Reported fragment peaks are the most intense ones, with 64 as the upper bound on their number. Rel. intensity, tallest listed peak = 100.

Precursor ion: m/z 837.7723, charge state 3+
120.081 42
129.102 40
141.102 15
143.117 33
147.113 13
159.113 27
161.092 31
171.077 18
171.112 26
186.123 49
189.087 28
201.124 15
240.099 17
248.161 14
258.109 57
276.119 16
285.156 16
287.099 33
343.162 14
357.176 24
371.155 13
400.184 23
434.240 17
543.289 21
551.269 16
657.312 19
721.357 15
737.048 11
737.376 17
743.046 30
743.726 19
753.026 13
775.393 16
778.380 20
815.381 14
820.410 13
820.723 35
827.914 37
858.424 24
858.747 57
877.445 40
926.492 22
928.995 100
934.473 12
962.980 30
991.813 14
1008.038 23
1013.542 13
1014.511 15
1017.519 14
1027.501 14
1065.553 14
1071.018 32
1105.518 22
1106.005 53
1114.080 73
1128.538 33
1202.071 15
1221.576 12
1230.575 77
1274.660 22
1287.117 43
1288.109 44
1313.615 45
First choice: GLNPDGTPALSTLGGFSPASKPSSPR [very likely]
Calculated mass: 2510.2765 Da
Precursor mass error: +7.4 ppm
Bonds covered: 9 of 25
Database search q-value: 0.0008
Protein match: Cyclin-L1 (CCNL1, Q9UK58)
Species: Homo sapiens
Measured neutral mass: 2510.295 Da
Order taken from the database: G1-L2, G6-T7, P8-L13, G14-F16, P18-K21, P22-R26
Peak annotations:
120.081	imm. F
143.117	a2
171.112	b2
285.156	b3
343.162	internal-SPAS
371.155	internal-PDGT
543.289	y5
926.492	y9
928.995	y19 2+
1008.038	y21 2+
1013.542	y10
1065.553	y22 2+
1114.080	y23 2+
1274.660	y13

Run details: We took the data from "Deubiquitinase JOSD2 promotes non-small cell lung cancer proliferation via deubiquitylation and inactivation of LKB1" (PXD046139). Species of origin: Homo sapiens. Experimental condition: material: cell lysate affinity pull-down. Proteins were digested with trypsin. MS/MS on Q Exactive Plus, fragmentation by HCD.